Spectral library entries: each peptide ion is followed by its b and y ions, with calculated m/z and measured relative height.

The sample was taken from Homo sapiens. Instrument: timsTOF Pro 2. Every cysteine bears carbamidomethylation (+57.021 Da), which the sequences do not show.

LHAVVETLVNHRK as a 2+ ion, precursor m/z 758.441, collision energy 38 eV
251.150 100 b2; 303.214 65 y2
322.187 69 b3; 421.256 54 b4
520.324 60 b5; 554.316 45 y4
649.367 14 b6; 653.384 75 y5
750.414 18 b7; 766.468 44 y6
863.499 36 b8; 867.516 21 y7
962.567 15 b9; 996.559 69 y8
1095.627 46 y9; 1194.695 34 y10
1265.732 40 y11

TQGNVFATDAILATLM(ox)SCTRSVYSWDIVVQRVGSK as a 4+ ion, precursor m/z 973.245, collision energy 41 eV
401.178 82 b4; 500.246 72 b5
647.315 81 b6; 718.352 81 b7
819.400 20 b8; 872.531 47 y8
934.427 100 b9; 1084.527 44 b20²⁺
1244.128 57 y21²⁺; 1386.712 50 y24²⁺
1536.817 26 y13

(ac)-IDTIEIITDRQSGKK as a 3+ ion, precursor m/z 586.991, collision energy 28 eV
573.336 33 y10²⁺; 637.857 76 y11²⁺
694.399 53 y12²⁺; 744.923 32 y13²⁺
802.436 100 y14²⁺; 919.496 28 y8
1032.580 26 y9

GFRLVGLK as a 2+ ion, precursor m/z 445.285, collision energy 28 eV
260.197 10 y2; 317.218 12 y3
361.198 14 b3; 416.287 13 y4
474.282 17 b4; 529.371 5 y5
573.351 13 b5; 630.372 100 b6
685.472 4 y6; 743.456 17 b7
832.540 4 y7

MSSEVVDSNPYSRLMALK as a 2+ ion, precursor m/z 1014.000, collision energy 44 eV
462.274 22 y4; 534.223 100 b5
748.318 90 b7; 949.393 11 b9
1078.608 56 y9; 1192.651 64 y10
1279.683 12 y11; 1394.710 22 y12
1493.778 70 y13; 1565.726 89 b14